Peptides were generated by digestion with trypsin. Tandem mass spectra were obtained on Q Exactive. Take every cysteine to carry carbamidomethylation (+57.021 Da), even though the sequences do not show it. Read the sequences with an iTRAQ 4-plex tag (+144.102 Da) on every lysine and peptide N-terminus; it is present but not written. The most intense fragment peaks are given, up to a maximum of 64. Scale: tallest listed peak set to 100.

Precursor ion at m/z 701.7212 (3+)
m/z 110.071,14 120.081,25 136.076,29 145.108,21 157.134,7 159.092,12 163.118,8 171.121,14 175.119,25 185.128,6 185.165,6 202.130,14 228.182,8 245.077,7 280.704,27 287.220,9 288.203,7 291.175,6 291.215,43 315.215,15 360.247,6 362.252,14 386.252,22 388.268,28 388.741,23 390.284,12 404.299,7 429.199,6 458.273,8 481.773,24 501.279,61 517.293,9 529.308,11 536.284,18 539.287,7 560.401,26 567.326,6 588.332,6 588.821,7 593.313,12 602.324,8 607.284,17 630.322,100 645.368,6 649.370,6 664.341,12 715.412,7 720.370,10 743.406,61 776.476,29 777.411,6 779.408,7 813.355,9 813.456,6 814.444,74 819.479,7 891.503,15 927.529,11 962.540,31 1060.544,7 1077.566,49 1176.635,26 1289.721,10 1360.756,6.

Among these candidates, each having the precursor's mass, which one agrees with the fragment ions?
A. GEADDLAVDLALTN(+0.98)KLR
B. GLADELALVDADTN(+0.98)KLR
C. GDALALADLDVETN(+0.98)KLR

Option B. b and y ions with a match: 7 for A, 24 for B and 8 for C.

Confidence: almost certain, 99%
Peaks accounted for: tag ion at 145.108; internal LA-CO at 157.134; y1 at 175.119; internal LA at 185.128; b1 at 202.130; internal DE at 245.077; y3^2+ at 280.704; a2 at 287.220; y2 at 288.203; b2 at 315.215; b3 at 386.252; y5^2+ at 388.741; internal LADE at 429.199; y7^2+ at 481.773; b4 at 501.279; y8^2+ at 539.287; y3 at 560.401; y9^2+ at 588.821; a5 at 602.324; b5 at 630.322; y10^2+ at 645.368; a6 at 715.412; b6 at 743.406; y5 at 776.476; b7 at 814.444; y6 at 891.503; b8 at 927.529; y7 at 962.540; y8-NH3 at 1060.544; y8 at 1077.566; y9 at 1176.635; y10 at 1289.721; y11 at 1360.756